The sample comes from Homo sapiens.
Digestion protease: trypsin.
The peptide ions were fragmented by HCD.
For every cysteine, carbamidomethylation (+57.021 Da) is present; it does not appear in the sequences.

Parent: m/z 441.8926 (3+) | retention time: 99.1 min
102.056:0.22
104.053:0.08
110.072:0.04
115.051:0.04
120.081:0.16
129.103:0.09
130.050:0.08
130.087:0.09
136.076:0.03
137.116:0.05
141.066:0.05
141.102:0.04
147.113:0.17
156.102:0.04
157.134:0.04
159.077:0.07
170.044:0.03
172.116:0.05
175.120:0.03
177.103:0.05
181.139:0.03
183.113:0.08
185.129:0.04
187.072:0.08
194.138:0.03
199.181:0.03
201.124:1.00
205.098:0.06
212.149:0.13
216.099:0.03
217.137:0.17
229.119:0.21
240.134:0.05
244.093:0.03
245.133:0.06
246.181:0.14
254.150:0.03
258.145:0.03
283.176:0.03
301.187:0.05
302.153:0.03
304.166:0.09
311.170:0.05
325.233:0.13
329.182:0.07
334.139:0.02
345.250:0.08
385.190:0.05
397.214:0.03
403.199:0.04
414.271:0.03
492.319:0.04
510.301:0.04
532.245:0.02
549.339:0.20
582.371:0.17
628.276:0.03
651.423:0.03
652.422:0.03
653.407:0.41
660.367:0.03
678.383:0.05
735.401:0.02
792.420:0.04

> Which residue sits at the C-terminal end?
K = lysine.

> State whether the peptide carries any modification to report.
The answer is no.

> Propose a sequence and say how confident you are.
  MLGTEGGEGFVVK: very high, 99%

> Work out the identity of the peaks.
[(147.11, "y1 +K"), (246.18, "y2 +V"), (345.25, "y3 +V"), (492.32, "y4 +F"), (549.34, "y5 +G"), (678.38, "y6 +E"), (735.40, "y7 +G"), (792.42, "y8 +G"), (245.13, "b2 +ML"), (302.15, "b3 +G"), (403.20, "b4 +T"), (532.25, "b5 +E"), (129.10, "y1-H2O"), (130.09, "y1-NH3"), (660.37, "y6-H2O"), (385.19, "b4-H2O"), (628.28, "b7-H2O"), (217.14, "a2"), (244.09, "EGG internal"), (304.17, "GFV internal"), (334.14, "EGF internal"), (102.06, "imm. E"), (104.05, "imm. M"), (120.08, "imm. F")]

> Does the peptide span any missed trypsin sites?
It has none.

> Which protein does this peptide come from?
Heterogeneous nuclear ribonucleoprotein H (HNRNPH1, P31943), residues 2 to 14.

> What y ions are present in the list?
y1, y2, y3, y4, y5, y6, y7 and y8.

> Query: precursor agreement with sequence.
Computed m/z 441.8920, giving +1.5 ppm error.